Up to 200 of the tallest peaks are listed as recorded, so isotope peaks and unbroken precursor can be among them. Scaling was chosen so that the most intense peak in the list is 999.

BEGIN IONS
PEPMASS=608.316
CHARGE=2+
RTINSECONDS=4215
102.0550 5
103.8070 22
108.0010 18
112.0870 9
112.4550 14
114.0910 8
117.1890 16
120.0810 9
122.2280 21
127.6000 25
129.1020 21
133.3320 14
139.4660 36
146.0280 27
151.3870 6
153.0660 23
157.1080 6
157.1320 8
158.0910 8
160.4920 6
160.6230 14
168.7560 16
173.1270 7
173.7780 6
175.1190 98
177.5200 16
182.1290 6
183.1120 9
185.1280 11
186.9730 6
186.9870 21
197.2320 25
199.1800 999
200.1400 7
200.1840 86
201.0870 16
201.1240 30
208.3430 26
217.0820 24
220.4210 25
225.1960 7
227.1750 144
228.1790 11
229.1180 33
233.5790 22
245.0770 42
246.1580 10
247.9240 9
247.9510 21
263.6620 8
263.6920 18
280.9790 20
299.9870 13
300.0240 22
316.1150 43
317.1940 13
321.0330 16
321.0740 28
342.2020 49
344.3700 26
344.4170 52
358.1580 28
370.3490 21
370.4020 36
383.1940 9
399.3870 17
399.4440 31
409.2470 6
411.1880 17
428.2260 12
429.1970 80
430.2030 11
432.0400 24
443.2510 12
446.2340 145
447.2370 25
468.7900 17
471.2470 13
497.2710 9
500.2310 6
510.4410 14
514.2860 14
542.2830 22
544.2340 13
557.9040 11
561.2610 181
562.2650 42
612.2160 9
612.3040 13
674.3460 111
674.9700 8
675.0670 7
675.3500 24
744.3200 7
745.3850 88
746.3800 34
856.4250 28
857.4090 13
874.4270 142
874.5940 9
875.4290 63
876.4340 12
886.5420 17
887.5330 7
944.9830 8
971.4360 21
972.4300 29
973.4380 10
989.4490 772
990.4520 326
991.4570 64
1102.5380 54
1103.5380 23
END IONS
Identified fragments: y1 = 175.1190; y2 = 246.1580; y3 = 317.1940; y4 = 446.2340; y5 = 561.2610; y6 = 674.3460; y7 = 745.3850; y8 = 874.4270; y9 = 989.4490; y10 = 1102.5380; b2 = 227.1750; b3 = 342.2020; b4 = 471.2470; b5 = 542.2830; y1-18 = 157.1080; y1-17 = 158.0910; y4-18 = 428.2260; y5-17 = 544.2340; y8-18 = 856.4250; y8-17 = 857.4090; y9-18 = 971.4360; y9-17 = 972.4300; a2 = 199.1800; a4 = 443.2510; a5 = 514.2860; AI-28 internal = 157.1320; AI internal = 185.1280; EA internal = 201.0870; ID-28 internal = 201.1240; DE-28 internal = 217.0820; ID internal = 229.1180; DE internal = 245.0770; DEA internal = 316.1150; IDE internal = 358.1580; IDEA internal = 429.1970; imm(E) = 102.0550; imm(R-17) = 112.0870; a2+i = 200.1840; b2+i = 228.1790; IDEA internal+i = 430.2030; y4+i = 447.2370; y5+i = 562.2650; y6+i = 675.3500; y8+i = 875.4290; y8+2i = 876.4340; y9-17+i = 973.4380; y9+i = 990.4520; y9+2i = 991.4570; y10+i = 1103.5380
Possible identities: {"LIDEAIDEAAR": 0.99}
Modifications: none | Formula: C51H86N14O20 | Monoisotopic mass: 1214.6143 Da | Explained intensity: 79% | Bonds covered: 10 of 10 | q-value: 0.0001 | Protein: Peptidyl-tRNA hydrolase (pth, P0A7D3) | Position in protein: 161-171

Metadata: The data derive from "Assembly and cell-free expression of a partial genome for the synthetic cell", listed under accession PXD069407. Sample conditions: material: cell-free expression reaction (PURE system); time: 16 h at 37 °C; extract: tryptic digest. Proteins were cut into peptides with trypsin. The data come from Q Exactive.